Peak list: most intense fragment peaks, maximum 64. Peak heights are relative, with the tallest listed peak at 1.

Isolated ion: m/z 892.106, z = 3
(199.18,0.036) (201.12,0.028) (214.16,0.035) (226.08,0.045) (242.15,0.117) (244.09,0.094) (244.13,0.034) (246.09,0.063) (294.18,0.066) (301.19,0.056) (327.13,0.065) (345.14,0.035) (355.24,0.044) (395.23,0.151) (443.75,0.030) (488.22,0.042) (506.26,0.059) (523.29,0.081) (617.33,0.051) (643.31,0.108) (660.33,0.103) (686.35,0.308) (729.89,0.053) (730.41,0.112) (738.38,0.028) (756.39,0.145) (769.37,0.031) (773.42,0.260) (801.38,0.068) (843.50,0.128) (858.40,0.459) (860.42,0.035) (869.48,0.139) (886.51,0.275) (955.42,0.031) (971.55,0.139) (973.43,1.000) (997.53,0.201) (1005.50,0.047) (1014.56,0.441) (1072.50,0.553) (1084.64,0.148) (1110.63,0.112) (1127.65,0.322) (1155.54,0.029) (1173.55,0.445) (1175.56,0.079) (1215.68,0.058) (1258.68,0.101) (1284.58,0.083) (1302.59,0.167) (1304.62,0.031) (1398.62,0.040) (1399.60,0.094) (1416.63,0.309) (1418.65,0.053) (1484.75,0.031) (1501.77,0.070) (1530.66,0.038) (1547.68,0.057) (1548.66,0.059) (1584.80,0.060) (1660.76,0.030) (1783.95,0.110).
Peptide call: KDTSGK[Carbamyl]LIQLMNETVDGDYQTFK
Match probability: 0.90
Chemical formula: C115H184N30O41S | Theoretical neutral mass: 2673.2956 Da | Matched intensity: 85% | Source protein: Pyruvate dehydrogenase E1 component (aceE, A0A330GE00) | Position in protein: 305-327 | Species: Enterobacter cloacae | Observed mass: 2673.296 Da | Stretches of unproven order: K1-D2, T3-K6, F22-K23
Fragment assignments:
m/z 201.12: internal TV
m/z 214.16: internal IQ-CO
m/z 226.08: internal NE-H2O
m/z 242.15: internal IQ
m/z 244.09: internal NE
m/z 244.13: b2
m/z 246.09: internal MN
m/z 294.18: y2
m/z 327.13: internal NET-H2O
m/z 345.14: internal NET
m/z 355.24: internal LIQ
m/z 395.23: y3
m/z 443.75: b8^2
m/z 488.22: internal LMNE
m/z 506.26: y4-NH3
m/z 523.29: y4
m/z 643.31: b6-NH3
m/z 660.33: b6
m/z 686.35: y5
m/z 756.39: b7-NH3
m/z 773.42: b7
m/z 801.38: y6
m/z 858.40: y7
m/z 869.48: b8-NH3
m/z 886.51: b8
m/z 955.42: y8-H2O
m/z 973.43: y8
m/z 997.53: b9-NH3
m/z 1014.56: b9
m/z 1072.50: y9
m/z 1110.63: b10-NH3
m/z 1127.65: b10
m/z 1155.54: y10-H2O
m/z 1173.55: y10
m/z 1258.68: b11
m/z 1284.58: y11-H2O
m/z 1302.59: y11
m/z 1398.62: y12-H2O
m/z 1399.60: y12-NH3
m/z 1416.63: y12
m/z 1484.75: b13-NH3
m/z 1501.77: b13
m/z 1530.66: y13-NH3
m/z 1547.68: y13
m/z 1584.80: b14-H2O
m/z 1660.76: y14

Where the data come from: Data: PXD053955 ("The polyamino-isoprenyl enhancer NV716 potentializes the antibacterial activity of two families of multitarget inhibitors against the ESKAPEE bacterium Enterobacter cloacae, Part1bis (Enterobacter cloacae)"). Sample origin: Enterobacter cloacae. The sample: strain: ATCC 23355; material: cell lysate; extract: streptavidin enrichment of click-labelled proteins. Protein cleavage by trypsin. Tandem mass spectra were obtained on Q Exactive Plus. The software merged each recognised isotope cluster into one peak at charge 1.